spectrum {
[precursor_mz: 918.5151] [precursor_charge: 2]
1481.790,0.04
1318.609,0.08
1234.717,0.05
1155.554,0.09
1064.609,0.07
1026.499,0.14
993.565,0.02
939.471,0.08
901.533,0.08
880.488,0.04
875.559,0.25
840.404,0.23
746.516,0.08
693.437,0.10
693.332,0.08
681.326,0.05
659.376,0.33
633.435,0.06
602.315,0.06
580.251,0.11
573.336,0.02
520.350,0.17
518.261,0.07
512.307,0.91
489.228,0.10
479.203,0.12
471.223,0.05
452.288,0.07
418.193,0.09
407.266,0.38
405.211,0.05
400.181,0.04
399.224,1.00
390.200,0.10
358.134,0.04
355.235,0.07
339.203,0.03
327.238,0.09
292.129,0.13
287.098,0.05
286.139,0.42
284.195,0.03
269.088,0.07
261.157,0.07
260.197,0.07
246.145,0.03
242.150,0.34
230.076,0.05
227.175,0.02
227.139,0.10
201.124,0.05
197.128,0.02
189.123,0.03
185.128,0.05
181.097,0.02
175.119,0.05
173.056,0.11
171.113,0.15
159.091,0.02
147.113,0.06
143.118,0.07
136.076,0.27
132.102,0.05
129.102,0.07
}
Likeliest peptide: AVALPLGALGGGSVALAGDGGL (prob. 0.99)
Modified residues: none | Elemental formula: C81H138N22O26 | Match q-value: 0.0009 | Protein: PB1 domain-containing protein (NEMVEDRAFT_v1g243127, A7S631) | Residues: 160-181 | Species: Nematostella vectensis | Observed mass: 1835.016 Da | Peptide ends: one end was not made by the enzyme
Interpreted peaks:
132.102	y1
143.118	a2
171.113	b2
189.123	y2
242.150	b3
246.145	y3
327.238	a4
355.235	b4
400.181	y5-H2O
418.193	y5
452.288	b5
471.223	y6-H2O
489.228	y6
602.315	y7
1064.609	b13
1234.717	b15
1481.790	y18

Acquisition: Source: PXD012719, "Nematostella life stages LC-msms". The sample analysed here came from Nematostella vectensis. Digestion: trypsin. Instrument | Q Exactive. These are deconvoluted peaks, so an ion of higher charge, the precursor included, can appear at its 1+ m/z.